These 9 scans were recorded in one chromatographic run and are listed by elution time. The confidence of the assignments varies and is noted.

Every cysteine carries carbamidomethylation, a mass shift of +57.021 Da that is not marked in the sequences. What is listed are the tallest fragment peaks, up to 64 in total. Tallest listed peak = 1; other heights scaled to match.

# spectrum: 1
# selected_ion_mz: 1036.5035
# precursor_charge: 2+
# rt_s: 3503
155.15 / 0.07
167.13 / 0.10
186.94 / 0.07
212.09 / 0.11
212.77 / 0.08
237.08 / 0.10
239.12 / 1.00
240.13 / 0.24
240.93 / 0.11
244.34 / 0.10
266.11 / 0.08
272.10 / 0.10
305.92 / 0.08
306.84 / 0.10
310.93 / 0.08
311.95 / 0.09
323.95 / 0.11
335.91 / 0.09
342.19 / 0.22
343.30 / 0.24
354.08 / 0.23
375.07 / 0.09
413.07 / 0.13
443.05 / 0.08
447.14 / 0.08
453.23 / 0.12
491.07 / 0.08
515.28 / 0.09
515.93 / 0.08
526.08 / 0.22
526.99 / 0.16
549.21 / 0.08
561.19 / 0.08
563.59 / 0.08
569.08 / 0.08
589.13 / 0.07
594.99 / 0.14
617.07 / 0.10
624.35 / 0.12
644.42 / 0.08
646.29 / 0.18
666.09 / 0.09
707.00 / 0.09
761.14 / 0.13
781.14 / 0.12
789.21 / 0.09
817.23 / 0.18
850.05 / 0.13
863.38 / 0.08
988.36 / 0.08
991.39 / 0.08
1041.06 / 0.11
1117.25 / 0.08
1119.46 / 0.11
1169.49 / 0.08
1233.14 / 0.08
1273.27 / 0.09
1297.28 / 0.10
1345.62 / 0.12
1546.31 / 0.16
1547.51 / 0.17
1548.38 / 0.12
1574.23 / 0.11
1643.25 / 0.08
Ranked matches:
1) FGHAISNLDN[+0.9840]VNENVNASR, possible, 60%
2) FGHAISNLDNVN[+0.9840]ENVNASR, unlikely, 30%
These differ only in where the modification sits.
Identified fragments (first sequence):
mz,ion
186.94,b2-H2O
323.95,b3-H2O
342.19,b3
413.07,b4
447.14,y4
526.08,b5
617.07,y11²⁺
707.00,b13²⁺
789.21,y7
1117.25,y10
1169.49,b11
1345.62,y12

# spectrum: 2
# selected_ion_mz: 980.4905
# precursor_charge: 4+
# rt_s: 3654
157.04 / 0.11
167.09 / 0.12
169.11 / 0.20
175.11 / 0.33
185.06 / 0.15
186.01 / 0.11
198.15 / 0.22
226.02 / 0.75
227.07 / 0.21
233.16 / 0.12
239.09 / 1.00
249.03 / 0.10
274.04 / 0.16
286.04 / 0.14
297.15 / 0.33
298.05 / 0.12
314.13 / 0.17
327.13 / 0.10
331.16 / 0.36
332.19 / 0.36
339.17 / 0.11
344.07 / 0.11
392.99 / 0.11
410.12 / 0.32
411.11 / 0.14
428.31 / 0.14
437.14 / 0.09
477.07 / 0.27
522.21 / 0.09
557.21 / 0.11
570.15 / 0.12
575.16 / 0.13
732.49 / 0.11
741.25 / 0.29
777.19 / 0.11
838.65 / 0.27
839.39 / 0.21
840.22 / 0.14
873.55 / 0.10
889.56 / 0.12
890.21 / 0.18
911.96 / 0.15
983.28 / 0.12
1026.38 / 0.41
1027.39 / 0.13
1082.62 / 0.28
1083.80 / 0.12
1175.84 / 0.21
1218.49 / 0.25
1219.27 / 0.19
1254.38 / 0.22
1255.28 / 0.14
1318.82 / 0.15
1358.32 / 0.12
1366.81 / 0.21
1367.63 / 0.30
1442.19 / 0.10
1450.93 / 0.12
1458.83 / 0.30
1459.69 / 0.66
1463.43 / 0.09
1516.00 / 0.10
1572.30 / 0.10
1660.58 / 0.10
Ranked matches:
1) AATTTFLAPQPSPQASGQISGETPVGSGGTSTTKEEDRR picked at isotope +1, unlikely, 25%
2) AATTTFLAPQPSPQASGQISGETPVGSGGTSTTKEEDR[+0.9840]R, unlikely, 10%
A deamidated peptide is hard to tell from a heavier isotope of the unmodified one.
Identified fragments (first sequence):
mz,ion
157.04,y1-H2O
175.11,y1
226.02,b3-H2O
297.15,b6²⁺
314.13,y2-NH3
327.13,b4-H2O
331.16,y2
428.31,b5-H2O or y3-H2O
557.21,y4-H2O
575.16,y4
889.56,y17²⁺
1026.38,y20²⁺
1082.62,y21²⁺ or b11-NH3
1218.49,y24²⁺
1254.38,y25²⁺
1366.81,y27²⁺
1458.83,y29²⁺

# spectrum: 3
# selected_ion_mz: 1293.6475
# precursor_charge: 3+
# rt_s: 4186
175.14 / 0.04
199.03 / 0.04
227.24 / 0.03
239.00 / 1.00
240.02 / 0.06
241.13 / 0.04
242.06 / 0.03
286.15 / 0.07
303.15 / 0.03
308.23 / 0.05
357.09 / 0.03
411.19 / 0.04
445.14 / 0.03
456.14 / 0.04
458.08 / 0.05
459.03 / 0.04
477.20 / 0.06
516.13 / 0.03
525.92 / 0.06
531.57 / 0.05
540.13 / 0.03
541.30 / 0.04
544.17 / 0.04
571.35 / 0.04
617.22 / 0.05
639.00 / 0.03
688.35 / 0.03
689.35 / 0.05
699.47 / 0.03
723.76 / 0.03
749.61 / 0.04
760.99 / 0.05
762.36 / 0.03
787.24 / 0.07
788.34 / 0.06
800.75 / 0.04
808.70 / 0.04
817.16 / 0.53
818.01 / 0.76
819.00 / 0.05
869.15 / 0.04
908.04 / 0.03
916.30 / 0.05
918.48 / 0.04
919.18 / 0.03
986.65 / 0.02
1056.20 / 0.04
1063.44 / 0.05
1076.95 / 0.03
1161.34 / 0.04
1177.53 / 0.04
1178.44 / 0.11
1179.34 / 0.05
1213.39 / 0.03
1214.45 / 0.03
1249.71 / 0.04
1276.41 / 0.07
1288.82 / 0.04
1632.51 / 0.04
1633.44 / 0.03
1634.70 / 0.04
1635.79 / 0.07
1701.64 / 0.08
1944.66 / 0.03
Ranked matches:
1) SGFNENLNSNKESIANQDTVQPITLDMVSINSNKR picked at isotope +1, possible, 45%
Identified fragments:
mz,ion
175.14,y1
286.15,y2-NH3
303.15,y2
639.00,y11²⁺
689.35,y12²⁺
762.36,b7
818.01,y7
819.00,y7 13C
908.04,y16²⁺
1177.53,a11
1701.64,b16-H2O

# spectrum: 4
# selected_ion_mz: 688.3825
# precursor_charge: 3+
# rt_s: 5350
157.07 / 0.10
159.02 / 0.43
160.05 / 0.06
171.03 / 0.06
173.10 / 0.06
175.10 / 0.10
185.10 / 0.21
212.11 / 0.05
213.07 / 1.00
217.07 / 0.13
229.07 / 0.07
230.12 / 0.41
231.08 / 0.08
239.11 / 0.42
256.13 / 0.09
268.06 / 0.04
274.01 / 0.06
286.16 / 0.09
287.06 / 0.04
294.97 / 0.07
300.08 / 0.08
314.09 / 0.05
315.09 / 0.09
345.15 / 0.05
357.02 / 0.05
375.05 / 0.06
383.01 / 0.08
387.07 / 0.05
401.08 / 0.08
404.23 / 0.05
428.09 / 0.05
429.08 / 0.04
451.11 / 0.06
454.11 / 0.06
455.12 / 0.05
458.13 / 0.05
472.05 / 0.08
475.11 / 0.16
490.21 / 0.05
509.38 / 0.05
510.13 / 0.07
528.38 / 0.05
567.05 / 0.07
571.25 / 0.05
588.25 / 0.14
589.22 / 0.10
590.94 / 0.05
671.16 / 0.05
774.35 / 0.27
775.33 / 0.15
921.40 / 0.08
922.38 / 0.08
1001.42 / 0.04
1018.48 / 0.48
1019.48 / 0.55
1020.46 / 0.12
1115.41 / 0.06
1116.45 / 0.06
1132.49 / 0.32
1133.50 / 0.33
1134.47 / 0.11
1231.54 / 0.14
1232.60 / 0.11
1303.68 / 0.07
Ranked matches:
1) TGAINTTTAVN[+0.9840]PFSVLATKR, possible, 45%
2) TGAIN[+0.9840]TTTAVNPFSVLATKR, possible, 40%
These differ only in where the modification sits.
Identified fragments (first sequence):
mz,ion
157.07,y1-H2O
159.02,b2
175.10,y1
230.12,b3
286.16,y2-NH3
315.09,a4
387.07,y3-NH3
404.23,y3
458.13,y4-NH3
475.11,y4
571.25,y5-NH3
588.25,y5
774.35,y7
775.33,y7 13C
921.40,y8
1001.42,y9-NH3
1018.48,y9
1116.45,y10-NH3
1133.50,y10
1134.47,y10 13C
1303.68,y12

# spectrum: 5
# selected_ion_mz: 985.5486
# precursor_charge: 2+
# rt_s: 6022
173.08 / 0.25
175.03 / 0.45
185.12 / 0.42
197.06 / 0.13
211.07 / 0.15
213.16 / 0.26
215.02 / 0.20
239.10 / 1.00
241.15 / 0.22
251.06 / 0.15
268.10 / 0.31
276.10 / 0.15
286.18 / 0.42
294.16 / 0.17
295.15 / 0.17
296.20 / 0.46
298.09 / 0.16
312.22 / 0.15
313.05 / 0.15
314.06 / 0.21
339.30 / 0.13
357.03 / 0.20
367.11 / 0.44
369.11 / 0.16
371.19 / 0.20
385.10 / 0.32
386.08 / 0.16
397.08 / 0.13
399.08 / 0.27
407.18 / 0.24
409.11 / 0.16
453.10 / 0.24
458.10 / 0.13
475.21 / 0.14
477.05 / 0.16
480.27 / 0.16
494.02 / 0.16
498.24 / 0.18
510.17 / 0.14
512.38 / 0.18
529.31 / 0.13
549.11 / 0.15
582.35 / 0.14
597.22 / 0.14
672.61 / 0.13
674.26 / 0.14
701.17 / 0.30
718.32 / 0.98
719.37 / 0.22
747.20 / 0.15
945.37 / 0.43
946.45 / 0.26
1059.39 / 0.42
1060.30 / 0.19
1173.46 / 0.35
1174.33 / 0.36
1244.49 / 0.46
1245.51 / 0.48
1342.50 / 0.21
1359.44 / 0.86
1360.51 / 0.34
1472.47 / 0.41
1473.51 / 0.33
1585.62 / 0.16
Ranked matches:
1) VLTALLNANN[+0.9840]GGLPLTMTR, likely, 70%
2) VLTALLNAN[+0.9840]NGGLPLTMTR, unlikely, 20%
3) VLTALLN[+0.9840]ANNGGLPLTMTR, unlikely, 10%
These differ only in where the modification sits.
Identified fragments (first sequence):
mz,ion
175.03,y1
185.12,a2
213.16,b2
276.10,y2
286.18,a3
296.20,b3-H2O
314.06,b3
357.03,a4
367.11,b4-H2O
385.10,b4
407.18,y3
480.27,b5-H2O
498.24,b5
718.32,y6
719.37,y6 13C
945.37,y9
946.45,y9 13C
1174.33,y11
1245.51,y12
1342.50,y13-NH3
1359.44,y13
1360.51,y13 13C
1472.47,y14
1473.51,y14 13C
1585.62,y15

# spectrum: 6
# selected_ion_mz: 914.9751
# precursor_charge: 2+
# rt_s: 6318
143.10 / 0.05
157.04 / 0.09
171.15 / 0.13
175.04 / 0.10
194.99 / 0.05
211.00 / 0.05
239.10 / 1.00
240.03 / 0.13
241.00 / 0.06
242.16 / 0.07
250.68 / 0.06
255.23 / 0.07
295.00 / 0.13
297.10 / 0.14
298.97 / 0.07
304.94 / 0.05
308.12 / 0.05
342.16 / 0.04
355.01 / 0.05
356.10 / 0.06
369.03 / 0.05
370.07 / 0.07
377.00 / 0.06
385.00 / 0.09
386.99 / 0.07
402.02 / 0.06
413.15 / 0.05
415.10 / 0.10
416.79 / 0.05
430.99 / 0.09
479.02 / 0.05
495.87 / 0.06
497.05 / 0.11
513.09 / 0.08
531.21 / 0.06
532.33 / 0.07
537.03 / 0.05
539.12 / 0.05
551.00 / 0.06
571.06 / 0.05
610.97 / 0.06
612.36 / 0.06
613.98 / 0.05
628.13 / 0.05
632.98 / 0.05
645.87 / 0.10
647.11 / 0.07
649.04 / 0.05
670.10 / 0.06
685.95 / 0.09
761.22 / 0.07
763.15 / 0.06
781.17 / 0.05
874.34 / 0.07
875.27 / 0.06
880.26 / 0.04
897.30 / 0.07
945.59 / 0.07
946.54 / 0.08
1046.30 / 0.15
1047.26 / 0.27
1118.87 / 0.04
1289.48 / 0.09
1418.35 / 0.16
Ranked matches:
1) VAIQEEITALN[+0.9840]DELNR, likely, 75%
2) VAIQEEITALNDELN[+0.9840]R, unlikely, 15%
These differ only in where the modification sits.
Identified fragments (first sequence):
mz,ion
143.10,a2
157.04,y1-H2O
171.15,b2
175.04,y1
402.02,y3
513.09,y4-H2O or a5
531.21,y4
670.10,b6
761.22,y6
874.34,y7
945.59,y8
1046.30,y9

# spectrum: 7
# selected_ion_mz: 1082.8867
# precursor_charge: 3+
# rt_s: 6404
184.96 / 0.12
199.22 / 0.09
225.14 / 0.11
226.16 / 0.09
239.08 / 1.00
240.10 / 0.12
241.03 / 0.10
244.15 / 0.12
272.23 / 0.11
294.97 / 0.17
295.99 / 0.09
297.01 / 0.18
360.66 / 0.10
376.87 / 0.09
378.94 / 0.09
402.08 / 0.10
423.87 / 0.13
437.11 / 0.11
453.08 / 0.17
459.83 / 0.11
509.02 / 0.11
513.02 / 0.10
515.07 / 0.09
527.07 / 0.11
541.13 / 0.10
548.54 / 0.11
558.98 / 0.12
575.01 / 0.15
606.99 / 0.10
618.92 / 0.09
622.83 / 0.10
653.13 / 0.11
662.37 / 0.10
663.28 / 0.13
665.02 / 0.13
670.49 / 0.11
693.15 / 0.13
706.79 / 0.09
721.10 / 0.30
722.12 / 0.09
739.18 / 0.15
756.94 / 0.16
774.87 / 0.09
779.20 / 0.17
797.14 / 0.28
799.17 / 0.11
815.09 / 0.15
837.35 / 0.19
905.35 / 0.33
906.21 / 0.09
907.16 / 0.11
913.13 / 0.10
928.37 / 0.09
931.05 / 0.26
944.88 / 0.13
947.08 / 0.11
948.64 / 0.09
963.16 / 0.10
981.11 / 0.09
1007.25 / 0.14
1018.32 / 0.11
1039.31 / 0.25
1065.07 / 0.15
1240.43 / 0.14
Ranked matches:
1) IASFGYLGLDNTEPVFGNGIYIPQHGAGNPK, possible, 55%
Identified fragments:
mz,ion
184.96,b2
239.08,b5²⁺
244.15,y2 or a3
272.23,b3
622.83,y18³⁺
662.37,y7-H2O
663.28,y7-NH3
905.35,y9
906.21,y9 13C
948.64,b18²⁺

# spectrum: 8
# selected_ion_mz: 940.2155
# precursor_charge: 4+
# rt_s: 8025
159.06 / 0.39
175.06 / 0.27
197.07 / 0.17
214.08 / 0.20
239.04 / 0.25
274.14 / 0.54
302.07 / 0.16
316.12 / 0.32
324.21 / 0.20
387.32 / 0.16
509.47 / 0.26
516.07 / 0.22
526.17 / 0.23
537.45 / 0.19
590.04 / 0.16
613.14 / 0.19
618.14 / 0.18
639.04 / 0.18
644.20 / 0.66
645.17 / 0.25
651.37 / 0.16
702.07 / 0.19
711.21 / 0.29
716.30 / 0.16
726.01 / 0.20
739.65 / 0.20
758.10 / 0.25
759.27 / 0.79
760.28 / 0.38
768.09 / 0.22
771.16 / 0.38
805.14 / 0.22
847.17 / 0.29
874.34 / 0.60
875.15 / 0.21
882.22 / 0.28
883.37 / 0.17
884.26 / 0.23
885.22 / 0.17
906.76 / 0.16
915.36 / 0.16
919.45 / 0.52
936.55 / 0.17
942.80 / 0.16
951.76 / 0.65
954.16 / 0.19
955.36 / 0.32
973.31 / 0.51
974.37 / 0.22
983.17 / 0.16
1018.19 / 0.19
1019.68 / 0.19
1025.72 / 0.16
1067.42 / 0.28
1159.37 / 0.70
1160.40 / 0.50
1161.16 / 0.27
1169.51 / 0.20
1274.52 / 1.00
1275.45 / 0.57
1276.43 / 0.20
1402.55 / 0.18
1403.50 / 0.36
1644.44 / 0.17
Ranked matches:
1) VSFM[+15.9949]HGGTNAIGTSHWSDLVQIKDWVDDQIEVR picked at isotope +1, probable, 85%
PTMs: oxidation on M4; Share of listed intensity explained: 49%
Identified fragments:
mz,ion
175.06,y1
274.14,y2
316.12,b3-H2O
516.07,y4
618.14,b5
644.20,y5
759.27,y6
760.28,y6 13C
874.34,y7
875.15,y7 13C
942.80,b18-NH3²⁺ or b18-H2O²⁺
951.76,b18²⁺
955.36,y8-H2O
973.31,y8
974.37,y8 13C
1159.37,y9
1160.40,y9 13C
1169.51,b22-NH3²⁺ or b22-H2O²⁺
1274.52,y10
1275.45,y10 13C
1402.55,y11

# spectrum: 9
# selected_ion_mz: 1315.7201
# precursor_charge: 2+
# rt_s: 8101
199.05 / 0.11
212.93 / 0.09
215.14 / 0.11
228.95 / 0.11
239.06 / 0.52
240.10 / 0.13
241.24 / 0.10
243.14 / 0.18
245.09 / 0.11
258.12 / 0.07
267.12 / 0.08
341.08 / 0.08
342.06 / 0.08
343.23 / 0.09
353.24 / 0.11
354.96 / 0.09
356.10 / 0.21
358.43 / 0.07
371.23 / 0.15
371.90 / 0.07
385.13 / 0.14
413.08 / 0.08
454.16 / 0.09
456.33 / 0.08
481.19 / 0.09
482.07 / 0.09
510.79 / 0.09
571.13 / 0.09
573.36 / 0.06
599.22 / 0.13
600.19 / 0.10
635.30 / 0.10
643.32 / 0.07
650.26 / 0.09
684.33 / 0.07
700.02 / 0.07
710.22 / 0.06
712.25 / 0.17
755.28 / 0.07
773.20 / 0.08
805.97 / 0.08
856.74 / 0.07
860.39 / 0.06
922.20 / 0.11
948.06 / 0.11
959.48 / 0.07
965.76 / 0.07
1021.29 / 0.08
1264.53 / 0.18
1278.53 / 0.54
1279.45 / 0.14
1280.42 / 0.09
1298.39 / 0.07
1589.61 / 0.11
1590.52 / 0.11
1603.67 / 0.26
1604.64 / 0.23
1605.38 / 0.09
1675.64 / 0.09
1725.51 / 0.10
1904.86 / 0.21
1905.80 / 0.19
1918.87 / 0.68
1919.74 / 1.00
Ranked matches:
1) KEIIEVPFAPLDGVTVASEVE[+14.0157]AFR, unlikely, 35%
Identified fragments:
mz,ion
258.12,b2
343.23,a3
371.23,b3
635.30,y5
684.33,a6
712.25,b6
922.20,y8
1021.29,y9
1278.53,y12
1279.45,y12 13C
1603.67,y15
1604.64,y15 13C
1918.87,y18
1919.74,y18 13C

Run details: The study covers Vibrio cholerae O1 biovar El Tor str. N16961 and Vibrio phage ICP1_2006_E. Conditions of this sample: strain: ICP1_2006_Dha_E deltaCRISPR deltacas2-3; material: purified ICP1 virions; genotype: PLE-negative host; treatment: infection with ICP1_2006_Dha_E deltaCRISPR deltacas2-3 at MOI 2.5. The enzyme used for digestion was trypsin. Fragmentation was carried out by HCD, with Orbitrap Fusion Lumos as the instrument. Fragment tolerance: 0.5 m/z.